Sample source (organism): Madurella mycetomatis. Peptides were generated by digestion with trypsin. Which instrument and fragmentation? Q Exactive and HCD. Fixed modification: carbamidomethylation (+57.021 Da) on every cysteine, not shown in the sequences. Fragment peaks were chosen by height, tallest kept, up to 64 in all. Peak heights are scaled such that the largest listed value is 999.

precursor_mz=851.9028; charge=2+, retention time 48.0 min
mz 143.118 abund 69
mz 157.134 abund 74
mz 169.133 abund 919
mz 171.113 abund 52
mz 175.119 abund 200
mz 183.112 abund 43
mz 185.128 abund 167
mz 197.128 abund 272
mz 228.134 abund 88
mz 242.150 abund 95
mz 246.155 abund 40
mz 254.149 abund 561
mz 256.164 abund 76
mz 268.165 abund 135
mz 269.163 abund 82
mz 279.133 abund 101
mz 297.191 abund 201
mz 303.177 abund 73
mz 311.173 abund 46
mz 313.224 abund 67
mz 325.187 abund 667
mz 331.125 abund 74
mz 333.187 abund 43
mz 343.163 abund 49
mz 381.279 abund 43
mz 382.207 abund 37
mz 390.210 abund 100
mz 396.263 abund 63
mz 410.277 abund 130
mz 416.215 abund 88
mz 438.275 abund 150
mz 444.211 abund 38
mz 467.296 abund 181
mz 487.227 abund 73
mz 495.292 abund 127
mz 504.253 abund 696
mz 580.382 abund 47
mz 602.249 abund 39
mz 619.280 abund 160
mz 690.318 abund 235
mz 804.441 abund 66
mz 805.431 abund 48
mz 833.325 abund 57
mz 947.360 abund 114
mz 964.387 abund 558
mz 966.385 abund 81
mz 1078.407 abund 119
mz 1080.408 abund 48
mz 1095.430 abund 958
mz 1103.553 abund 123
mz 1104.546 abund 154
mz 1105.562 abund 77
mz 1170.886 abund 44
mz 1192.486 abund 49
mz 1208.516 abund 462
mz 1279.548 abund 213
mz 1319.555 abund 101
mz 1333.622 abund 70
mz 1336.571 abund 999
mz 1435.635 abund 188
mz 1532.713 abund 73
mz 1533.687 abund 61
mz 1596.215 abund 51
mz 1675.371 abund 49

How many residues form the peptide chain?
It contains 17 residues.

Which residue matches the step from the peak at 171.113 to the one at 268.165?
The gap amounts to 97.052; the matching residue is proline (P) at residue mass 97.053.

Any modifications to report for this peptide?
Negative.

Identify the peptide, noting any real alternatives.
GLPVGAIMNCADNSGAR (near certain, 99%)

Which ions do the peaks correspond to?
1336.571 [y_13+], 1095.430 [y_10+], 169.133 [int(PV-CO)], 504.253 [y_5+], 325.187 [int(PVGA)], 254.149 [int(PVG)], 964.387 [y_9+], 1208.516 [y_11+], 197.128 [int(PV)], 690.318 [y_7+], 1279.548 [y_12+], 175.119 [y_1+], 1435.635 [y_14+], 467.296 [a_6+], 185.128 [int(AI)], 619.280 [y_6+], 268.165 [b_3+], 495.292 [b_6+], 1078.407 [y_10-NH3+], 947.360 [y_9-NH3+], 1319.555 [y_13-NH3+], 390.210 [y_4+], 242.150 [int(GAI)], 228.134 [int(VGA)], 157.134 [int(AI-CO)], 487.227 [y_5-NH3+], 303.177 [y_3+], 143.118 [a_2+], 833.325 [y_8-NH3+], 171.113 [b_2+], 246.155 [y_2+], 602.249 [y_6-NH3+]